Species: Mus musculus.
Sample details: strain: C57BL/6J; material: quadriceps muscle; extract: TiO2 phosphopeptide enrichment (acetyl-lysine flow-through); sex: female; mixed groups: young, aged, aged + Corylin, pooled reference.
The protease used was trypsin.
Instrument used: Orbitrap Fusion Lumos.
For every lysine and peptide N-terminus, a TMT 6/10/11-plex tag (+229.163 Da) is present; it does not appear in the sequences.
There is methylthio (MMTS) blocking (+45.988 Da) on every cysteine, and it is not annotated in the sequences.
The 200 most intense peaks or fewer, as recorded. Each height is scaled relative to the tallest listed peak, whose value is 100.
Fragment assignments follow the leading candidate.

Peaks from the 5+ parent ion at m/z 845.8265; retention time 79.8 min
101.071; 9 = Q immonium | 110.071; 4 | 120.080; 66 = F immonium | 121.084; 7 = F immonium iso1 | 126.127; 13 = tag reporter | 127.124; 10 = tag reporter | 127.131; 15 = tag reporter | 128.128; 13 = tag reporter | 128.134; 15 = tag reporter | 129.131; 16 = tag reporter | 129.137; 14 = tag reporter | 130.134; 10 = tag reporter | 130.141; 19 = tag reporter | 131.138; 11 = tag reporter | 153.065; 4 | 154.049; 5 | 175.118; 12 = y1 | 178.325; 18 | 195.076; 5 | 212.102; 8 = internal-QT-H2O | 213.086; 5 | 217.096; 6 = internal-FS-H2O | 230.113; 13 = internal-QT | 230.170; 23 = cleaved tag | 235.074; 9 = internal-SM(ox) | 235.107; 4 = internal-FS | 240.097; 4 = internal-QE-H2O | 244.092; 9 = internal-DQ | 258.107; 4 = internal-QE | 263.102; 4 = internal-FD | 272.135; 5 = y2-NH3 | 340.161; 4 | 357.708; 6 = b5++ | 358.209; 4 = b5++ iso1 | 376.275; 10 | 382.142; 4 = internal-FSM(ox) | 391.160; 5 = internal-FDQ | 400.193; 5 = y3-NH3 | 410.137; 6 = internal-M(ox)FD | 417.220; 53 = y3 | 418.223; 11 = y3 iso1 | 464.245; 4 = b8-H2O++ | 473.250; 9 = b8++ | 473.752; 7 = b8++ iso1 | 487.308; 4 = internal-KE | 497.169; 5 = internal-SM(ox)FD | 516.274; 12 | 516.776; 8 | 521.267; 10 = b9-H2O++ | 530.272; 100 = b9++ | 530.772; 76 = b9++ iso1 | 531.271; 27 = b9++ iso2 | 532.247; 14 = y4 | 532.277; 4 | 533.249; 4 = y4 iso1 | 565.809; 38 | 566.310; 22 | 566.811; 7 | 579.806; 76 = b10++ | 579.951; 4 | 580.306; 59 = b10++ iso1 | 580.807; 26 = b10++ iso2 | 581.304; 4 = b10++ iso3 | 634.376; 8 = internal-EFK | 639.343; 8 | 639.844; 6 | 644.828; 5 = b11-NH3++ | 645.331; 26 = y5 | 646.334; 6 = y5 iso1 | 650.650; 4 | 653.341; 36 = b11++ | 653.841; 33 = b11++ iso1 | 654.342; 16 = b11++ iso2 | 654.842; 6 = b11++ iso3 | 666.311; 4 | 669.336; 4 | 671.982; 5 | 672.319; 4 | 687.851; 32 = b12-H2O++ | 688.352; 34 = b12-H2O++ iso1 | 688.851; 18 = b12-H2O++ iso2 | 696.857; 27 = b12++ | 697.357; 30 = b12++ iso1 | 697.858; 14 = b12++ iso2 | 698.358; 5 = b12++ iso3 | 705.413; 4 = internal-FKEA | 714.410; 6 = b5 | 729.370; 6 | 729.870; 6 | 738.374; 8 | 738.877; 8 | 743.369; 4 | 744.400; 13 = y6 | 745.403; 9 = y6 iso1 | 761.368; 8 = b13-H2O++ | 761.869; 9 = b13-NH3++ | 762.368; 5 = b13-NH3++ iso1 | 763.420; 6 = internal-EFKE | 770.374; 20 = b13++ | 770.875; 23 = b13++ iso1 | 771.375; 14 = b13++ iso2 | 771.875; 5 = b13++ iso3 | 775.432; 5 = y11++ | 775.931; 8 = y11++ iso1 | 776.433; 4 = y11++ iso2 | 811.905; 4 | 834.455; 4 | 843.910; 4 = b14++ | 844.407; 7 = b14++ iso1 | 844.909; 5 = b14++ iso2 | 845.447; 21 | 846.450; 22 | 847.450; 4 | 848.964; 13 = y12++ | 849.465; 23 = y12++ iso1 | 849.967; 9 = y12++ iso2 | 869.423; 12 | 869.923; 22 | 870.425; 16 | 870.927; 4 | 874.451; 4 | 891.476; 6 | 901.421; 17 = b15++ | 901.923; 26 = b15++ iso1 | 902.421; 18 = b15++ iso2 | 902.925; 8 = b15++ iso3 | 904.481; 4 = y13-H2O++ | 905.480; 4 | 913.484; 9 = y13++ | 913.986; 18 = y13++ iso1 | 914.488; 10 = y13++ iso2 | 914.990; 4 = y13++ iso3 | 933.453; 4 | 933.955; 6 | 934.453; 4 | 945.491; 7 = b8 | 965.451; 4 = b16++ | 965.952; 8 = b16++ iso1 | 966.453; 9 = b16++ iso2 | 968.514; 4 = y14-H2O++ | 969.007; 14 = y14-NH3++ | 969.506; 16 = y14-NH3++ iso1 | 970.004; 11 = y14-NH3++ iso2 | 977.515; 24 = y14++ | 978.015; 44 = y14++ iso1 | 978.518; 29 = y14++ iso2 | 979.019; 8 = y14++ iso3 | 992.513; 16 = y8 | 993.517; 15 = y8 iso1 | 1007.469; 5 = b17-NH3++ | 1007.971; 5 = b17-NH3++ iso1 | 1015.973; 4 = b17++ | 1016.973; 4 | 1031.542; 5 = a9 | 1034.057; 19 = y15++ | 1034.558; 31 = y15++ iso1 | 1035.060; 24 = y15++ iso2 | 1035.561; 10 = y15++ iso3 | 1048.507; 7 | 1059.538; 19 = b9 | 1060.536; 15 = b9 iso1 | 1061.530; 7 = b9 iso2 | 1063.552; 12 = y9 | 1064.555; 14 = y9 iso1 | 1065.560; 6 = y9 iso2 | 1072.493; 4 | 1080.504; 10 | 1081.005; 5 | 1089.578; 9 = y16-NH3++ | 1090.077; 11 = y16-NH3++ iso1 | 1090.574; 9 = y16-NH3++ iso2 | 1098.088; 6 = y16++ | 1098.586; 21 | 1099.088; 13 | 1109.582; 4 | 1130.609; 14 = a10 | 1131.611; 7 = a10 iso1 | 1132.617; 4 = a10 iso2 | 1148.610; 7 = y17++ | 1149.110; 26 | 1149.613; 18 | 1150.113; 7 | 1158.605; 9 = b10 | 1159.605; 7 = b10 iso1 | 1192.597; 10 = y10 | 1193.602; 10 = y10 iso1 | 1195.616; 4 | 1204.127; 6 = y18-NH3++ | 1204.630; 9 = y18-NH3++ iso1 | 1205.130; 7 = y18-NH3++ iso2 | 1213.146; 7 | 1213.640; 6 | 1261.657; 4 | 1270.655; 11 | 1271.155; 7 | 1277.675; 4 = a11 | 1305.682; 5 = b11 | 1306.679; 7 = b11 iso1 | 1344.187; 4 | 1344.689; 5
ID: RAGAEGSSNVFSM(ox)FDQTQIQEFKEAFTVIDQNR
How sure: firm
PTMs: oxidation on M13; Chemical formula: C178[13C]8H288N48[15N]2O60S; Calculated mass: 4224.0952 Da; Error: +0.2 ppm; Protein: Myosin regulatory light chain 11 (Myl11, P97457); Observed mass: 4224.096 Da; Order not fixed by the main ion series: R1-E5, G6-S8, F26-T27, Q31-N32